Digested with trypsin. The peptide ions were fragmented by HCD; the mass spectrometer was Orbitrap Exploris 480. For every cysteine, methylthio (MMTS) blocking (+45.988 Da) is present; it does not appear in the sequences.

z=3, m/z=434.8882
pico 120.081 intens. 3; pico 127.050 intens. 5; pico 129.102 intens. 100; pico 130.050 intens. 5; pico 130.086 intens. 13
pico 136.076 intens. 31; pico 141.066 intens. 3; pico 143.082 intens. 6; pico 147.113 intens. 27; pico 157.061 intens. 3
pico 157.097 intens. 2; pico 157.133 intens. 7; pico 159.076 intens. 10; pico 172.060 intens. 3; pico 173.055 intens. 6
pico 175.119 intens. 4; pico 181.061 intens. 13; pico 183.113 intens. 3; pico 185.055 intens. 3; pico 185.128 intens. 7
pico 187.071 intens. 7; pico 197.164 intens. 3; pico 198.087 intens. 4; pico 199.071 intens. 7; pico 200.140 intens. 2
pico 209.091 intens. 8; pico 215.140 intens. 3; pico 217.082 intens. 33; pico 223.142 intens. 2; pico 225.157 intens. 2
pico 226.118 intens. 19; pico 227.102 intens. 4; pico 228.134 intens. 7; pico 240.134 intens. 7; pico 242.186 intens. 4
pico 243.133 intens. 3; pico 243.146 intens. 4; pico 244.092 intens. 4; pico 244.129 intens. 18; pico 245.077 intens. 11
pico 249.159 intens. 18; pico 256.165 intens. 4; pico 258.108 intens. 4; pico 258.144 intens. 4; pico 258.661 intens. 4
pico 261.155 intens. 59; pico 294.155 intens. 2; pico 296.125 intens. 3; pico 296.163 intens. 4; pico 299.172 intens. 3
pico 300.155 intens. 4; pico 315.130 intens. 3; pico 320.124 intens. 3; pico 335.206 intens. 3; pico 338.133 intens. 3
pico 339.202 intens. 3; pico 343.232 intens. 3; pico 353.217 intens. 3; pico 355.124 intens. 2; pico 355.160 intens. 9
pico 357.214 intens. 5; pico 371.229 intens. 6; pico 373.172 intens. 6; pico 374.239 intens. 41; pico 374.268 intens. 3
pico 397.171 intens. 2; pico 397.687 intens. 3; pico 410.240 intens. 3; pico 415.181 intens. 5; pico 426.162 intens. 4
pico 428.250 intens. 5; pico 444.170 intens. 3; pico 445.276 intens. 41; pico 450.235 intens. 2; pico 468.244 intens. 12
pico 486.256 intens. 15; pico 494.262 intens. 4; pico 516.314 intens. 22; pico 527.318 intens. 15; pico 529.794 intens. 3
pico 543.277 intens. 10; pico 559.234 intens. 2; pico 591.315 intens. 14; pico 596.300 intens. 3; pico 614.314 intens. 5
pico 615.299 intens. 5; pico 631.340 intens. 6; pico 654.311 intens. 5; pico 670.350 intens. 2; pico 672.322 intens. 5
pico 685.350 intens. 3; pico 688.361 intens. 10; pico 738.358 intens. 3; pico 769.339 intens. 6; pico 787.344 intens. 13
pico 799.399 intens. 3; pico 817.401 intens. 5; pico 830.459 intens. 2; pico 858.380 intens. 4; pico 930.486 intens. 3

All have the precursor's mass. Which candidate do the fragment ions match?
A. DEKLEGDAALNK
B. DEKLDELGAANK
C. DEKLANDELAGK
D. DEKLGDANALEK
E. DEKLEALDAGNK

Option A: DEKLEGDAALNK. Looking at matched b and y ions, we get 19 for A, 8 for B, 7 for C, 8 for D and 10 for E.

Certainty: almost certain
Fragment matches: 129.102 [y1-H2O], 130.086 [y1-NH3], 143.082 [internal AA], 147.113 [y1], 157.133 [internal AL-CO], 159.076 [internal EG-CO], 173.055 [internal GD], 185.128 [internal AL], 187.071 [internal EG], 200.140 [internal LN-CO], 215.140 [internal LE-CO], 217.082 [a2], 223.142 [y4^2+], 228.134 [internal LN], 240.134 [internal EK-H2O], 242.186 [internal KL], 243.133 [internal LE], 243.146 [y2-H2O], 244.092 [internal GDA], 244.129 [y2-NH3], 245.077 [b2], 256.165 [internal AAL], 258.108 [internal DAA], 258.144 [internal EK], 258.661 [y5^2+], 261.155 [y2], 299.172 [internal ALN], 300.155 [internal LEG], 315.130 [internal GDAA], 353.217 [internal EKL-H2O], 355.160 [b3-H2O], 357.214 [y3-NH3], 371.229 [internal EKL], 373.172 [b3], 374.239 [y3], 415.181 [internal LEGD], 428.250 [y4-NH3], 445.276 [y4], 468.244 [b4-H2O], 486.256 [b4], 516.314 [y5], 529.794 [y10^2+], 614.314 [y6-NH3], 615.299 [b5], 631.340 [y6], 654.311 [b6-H2O], 670.350 [y7-H2O], 672.322 [b6], 688.361 [y7], 769.339 [b7-H2O], 787.344 [b7], 799.399 [y8-H2O], 817.401 [y8], 858.380 [b8], 930.486 [y9]